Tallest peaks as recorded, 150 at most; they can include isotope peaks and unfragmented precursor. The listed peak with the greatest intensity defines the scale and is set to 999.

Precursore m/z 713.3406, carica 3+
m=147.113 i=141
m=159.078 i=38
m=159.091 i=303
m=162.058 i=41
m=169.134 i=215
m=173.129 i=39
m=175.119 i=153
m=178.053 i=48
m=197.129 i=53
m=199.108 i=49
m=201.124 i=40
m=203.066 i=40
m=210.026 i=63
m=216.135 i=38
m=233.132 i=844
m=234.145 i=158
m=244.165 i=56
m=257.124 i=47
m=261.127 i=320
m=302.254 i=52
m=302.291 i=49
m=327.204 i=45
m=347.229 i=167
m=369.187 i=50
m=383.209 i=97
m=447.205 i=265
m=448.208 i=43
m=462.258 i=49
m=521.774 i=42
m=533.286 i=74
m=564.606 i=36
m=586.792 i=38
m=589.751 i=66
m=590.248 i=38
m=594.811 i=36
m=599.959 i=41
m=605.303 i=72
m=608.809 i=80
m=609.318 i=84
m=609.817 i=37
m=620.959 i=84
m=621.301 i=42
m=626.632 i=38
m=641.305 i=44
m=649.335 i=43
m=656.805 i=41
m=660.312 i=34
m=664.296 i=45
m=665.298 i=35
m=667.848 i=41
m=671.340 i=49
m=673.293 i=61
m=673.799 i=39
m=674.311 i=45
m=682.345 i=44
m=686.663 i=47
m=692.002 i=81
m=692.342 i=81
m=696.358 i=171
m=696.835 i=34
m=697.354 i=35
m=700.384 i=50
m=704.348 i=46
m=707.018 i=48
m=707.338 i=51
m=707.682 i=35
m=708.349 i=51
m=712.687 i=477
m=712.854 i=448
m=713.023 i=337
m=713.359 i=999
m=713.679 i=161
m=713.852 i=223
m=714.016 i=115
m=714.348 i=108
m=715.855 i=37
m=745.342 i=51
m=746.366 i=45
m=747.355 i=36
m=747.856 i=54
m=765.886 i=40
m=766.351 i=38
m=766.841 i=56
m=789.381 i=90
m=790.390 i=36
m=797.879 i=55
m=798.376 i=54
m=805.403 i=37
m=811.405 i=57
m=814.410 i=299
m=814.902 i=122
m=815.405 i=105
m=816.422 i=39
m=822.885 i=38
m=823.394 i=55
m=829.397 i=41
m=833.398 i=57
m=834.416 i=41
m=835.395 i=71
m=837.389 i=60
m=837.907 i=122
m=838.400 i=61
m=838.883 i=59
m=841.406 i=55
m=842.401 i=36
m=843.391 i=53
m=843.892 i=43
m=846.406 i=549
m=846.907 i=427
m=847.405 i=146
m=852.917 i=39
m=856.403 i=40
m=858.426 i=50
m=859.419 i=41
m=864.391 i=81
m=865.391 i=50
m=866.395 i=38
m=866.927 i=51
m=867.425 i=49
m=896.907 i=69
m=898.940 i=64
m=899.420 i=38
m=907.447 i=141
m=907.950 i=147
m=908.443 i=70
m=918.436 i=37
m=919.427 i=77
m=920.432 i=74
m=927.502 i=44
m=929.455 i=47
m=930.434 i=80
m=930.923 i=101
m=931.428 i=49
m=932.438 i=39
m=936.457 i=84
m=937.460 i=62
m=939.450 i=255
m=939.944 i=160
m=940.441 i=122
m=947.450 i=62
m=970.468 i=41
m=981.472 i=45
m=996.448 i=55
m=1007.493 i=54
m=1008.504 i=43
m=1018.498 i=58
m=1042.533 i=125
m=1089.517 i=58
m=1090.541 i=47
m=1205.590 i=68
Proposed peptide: M[+15.9949]IWPTKEM[+15.9949]AANHYADLSK [secure, 99%]
Chemical formula: C94H144N24O29S2 | Calculated mass: 2136.9972 Da | Share of listed intensity explained: 45% | Cleavages seen: 13 of 17 | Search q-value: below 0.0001 | From protein: nucleoside-diphosphate kinase (Esi_0101_0041, D7FGR6) | Protein positions: 123-140 | Protein's organism: Ectocarpus siliculosus | Measured neutral mass: 2137.000 Da | Order not fixed by the main ion series: M1-I2, K6-M8, N11-H12
Interpreted peaks: 233.132 a2, 846.406 y15 2+, 846.907 y15 2+ M+1, 261.127 b2, 159.091 immonium W, 814.410 y15-CH4SO 2+, 447.205 b3, 939.450 y16 2+, 696.358 y6, 347.229 y3, 939.944 y16 2+ M+1, 234.145 y2, 907.950 y16-CH4SO 2+ M+1, 847.405 y15 2+ M+2, 147.113 y1, 907.447 y16-CH4SO 2+, 940.441 y16 2+ M+2, 837.907 y15-NH3 2+, 930.923 y16-NH3 2+, 383.209 b3-CH4SO, 692.002 p-CH4SO 3+, 692.342 p-CH4SO 3+ M+1, 930.434 y8-NH3, 533.286 y5, 947.450 y8, 837.389 y15-H2O 2+, 838.883 b14 2+, 1018.498 y9, 1089.517 y10, 797.879 y14 2+, 996.448 b17 2+, 798.376 y14 2+ M+1, 747.856 y13 2+ M+1, 197.129 b2-CH4SO, 707.338 p-H2O 3+, 931.428 y16-NH3 2+ M+1, 199.108 int. PT, 462.258 y4, 257.124 int. AAN, 929.455 y8-H2O, 674.311 y12-H2O 2+, 327.204 int. PTK, 448.208 b3 M+1, 765.886 y14-CH4SO 2+, 201.124 int. LS, 173.129 int. LS-CO, 216.135 y2-H2O, 626.632 y16 3+, 564.606 y15 3+, 747.355 y13 2+, 697.354 y6 M+1

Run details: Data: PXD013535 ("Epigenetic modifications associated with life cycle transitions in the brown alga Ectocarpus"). Sample from Ectocarpus siliculosus. The sample: strain: Ec32; material: histones from isolated nuclei; extract: acid-extracted histones, SDS-PAGE gel band, protease digest. Enzymatic digestion was performed using trypsin. MS2 spectra: HCD, acquired on Q Exactive HF-X.